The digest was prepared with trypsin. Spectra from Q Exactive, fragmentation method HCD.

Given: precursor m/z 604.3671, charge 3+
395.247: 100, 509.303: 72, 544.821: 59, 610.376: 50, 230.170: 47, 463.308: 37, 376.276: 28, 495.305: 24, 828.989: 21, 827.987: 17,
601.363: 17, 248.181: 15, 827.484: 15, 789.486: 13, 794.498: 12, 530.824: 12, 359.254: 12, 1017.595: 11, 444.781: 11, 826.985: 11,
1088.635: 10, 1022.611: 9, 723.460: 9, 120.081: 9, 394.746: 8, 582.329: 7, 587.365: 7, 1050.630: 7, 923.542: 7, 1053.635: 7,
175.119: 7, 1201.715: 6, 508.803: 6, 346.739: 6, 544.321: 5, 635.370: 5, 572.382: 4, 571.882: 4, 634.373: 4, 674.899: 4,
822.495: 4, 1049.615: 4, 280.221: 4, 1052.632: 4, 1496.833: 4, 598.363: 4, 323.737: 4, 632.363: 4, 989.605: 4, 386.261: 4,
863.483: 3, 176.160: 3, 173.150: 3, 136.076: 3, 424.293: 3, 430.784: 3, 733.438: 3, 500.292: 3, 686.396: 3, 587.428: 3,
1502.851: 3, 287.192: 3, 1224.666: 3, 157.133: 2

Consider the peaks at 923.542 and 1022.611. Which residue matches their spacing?
The separation is 99.069, consistent with valine (V) at residue mass 99.068.

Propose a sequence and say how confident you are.
[TMT6plex]-K[TMT6plex]SDVEAIFSK[TMT6plex], confident, 99%

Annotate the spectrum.
120.08 = Imm-F, 230.17 = cleaved tag, 376.28 = y1, 395.25 = b3^2, 444.78 = b4^2, 463.31 = y2, 509.30 = b5^2, 544.82 = b6^2, 587.43 = b1, 598.36 = precursor-H2O^3, 601.36 = b7^2, 610.38 = y3, 674.90 = b8^2, 723.46 = y4, 789.49 = b3, 794.50 = y5, 923.54 = y6, 989.61 = a5, 1017.60 = b5, 1022.61 = y7, 1088.64 = b6, 1201.72 = b7, 1224.67 = y9

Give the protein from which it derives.
Heterogeneous nuclear ribonucleoprotein C-like 1 (HNRNPCL1, O60812), residues 30 to 39 (other genes whose proteins hold it: 3).

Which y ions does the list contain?
y1, y2, y3, y4, y5, y6, y7 and y9.